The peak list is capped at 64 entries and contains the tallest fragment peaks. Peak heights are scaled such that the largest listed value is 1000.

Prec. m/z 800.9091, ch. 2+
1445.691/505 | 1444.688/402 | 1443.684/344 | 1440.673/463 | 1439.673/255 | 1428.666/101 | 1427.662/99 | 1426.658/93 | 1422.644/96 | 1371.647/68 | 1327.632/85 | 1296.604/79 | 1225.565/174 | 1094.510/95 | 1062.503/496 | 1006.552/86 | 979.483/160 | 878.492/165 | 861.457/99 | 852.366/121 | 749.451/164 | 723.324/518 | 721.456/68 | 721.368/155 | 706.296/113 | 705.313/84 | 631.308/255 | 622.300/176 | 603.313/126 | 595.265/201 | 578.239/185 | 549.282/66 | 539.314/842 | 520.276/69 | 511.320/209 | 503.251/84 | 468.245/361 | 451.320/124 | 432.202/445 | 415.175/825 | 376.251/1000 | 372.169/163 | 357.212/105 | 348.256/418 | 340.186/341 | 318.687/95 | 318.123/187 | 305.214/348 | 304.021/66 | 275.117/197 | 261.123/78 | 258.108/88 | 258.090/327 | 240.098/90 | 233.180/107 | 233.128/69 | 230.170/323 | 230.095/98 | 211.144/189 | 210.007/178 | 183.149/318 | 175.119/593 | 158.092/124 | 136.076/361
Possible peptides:
- (tmtpro)-AYPIEQYPC(cam)R (confidence 99%)
Chemical formula: C66[13C]7H110N16[15N]2O20S
Monoisotopic mass: 1599.8040 Da
Bonds covered: 7 of 9
Species: Rattus norvegicus
Measured neutral mass: 1599.804 Da
Order not shown by the fragments: P3-I4, P8-C9
Peak assignments: imm(Y) 136.08; y(1)-NH3 158.09; y(1) 175.12; internal-PI-CO 183.15; internal-PI 211.14; internal-PC(cam)-CO 230.10; internal-YP-CO 233.13; internal-EQ-H2O 240.10; internal-PC(cam) 258.09; internal-EQ 258.11; internal-YP 261.12; cleaved tag 305.21; y(2)-NH3 318.12; internal-PIE 340.19; a(1) 348.26; b(1) 376.25; y(3)-NH3 415.18; y(3) 432.20; internal-PIEQ 468.25; internal-YPIE 503.25; a(2) 511.32; b(2) 539.31; y(4)-NH3 578.24; y(4) 595.27; internal-PIEQY 631.31; y(5)-NH3 706.30; a(4) 721.46; y(5) 723.32; b(4) 749.45; y(6) 852.37; b(5) 878.49; b(6) 1006.55; y(8) 1062.50; y(9) 1225.57

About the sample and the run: The origin of the sample is Rattus norvegicus. Proteins were digested with trypsin. MS instrument: Q Exactive HF | fragmentation: HCD.